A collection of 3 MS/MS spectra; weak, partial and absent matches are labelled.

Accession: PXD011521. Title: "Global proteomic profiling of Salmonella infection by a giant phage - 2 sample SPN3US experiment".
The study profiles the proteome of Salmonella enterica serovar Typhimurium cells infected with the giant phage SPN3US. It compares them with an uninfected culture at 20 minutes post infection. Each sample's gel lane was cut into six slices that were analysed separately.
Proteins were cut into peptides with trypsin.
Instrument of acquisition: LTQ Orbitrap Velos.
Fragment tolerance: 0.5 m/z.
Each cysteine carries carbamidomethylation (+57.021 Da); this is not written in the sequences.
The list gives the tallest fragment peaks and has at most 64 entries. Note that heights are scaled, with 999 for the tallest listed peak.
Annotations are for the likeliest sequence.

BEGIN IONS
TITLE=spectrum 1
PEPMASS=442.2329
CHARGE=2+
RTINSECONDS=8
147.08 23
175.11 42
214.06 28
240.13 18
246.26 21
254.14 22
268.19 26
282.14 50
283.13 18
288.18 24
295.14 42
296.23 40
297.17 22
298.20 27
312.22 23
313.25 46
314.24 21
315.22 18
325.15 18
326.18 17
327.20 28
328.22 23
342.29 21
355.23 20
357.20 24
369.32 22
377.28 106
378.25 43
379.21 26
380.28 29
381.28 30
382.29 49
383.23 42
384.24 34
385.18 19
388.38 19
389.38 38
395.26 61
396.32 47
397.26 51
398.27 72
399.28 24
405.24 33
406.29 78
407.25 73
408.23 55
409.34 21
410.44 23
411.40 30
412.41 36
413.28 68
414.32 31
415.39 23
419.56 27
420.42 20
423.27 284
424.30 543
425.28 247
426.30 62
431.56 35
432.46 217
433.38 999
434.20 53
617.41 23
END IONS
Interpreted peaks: nothing assigned
What it could be: none found

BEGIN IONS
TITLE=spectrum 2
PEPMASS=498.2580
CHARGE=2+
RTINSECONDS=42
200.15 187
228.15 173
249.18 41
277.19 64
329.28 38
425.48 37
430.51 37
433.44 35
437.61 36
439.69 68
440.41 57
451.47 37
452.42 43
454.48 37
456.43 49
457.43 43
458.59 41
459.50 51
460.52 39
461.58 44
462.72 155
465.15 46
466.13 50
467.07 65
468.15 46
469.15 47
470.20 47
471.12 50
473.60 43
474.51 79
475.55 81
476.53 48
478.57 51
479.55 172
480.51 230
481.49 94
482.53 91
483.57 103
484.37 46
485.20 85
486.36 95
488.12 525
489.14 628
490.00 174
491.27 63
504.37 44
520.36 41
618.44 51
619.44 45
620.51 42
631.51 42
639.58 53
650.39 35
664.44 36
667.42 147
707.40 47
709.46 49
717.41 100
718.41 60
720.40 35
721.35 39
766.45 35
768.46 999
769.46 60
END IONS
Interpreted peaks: y4 504.37 | y5 667.42 | y6 768.46 | b2 228.15 | b3 329.28 | b6 720.40 | y4-H2O 486.36 | y5-NH3 650.39 | a2 200.15 | p-H2O++ 489.14 | y6 iso1 769.46
What it could be:
- NITYDLTR [45%]
- another sequence or form [55%]

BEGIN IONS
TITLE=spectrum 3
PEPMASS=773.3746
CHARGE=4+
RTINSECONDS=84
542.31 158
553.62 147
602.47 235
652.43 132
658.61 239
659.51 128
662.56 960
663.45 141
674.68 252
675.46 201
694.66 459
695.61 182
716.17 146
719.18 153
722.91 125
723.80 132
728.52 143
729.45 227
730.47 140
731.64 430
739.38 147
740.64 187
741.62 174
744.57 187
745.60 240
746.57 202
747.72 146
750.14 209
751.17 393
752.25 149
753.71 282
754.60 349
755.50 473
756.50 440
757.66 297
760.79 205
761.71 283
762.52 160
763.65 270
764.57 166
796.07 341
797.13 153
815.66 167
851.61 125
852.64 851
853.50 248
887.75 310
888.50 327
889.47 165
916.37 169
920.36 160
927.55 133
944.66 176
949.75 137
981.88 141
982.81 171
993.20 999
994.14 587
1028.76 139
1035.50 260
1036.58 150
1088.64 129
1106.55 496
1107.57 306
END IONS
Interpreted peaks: y6 754.60 | y12++ 731.64 | y14++ 852.64 | y15++ 887.75 | y16++ 944.66 | y17++ 993.20 | y17+++ 662.56 | y18++ 1028.76 | b5 542.31 | b10 1035.50 | b11 1106.55 | b14++ 694.66 | b15++ 751.17 | b16++ 815.66 | y13++ or y22+++ 796.07 | b10 iso1 1036.58 | b11 iso1 1107.57
What it could be:
- FPAIIYGGSEAPIAIELDHDQVM[Oxidation]NM[Oxidation]QAK [99%]
Calculated monoisotopic mass: 3089.4838 Da
Order not fixed by the main ion series: F1-I5, Y6-E10, L17-V22, M23-K28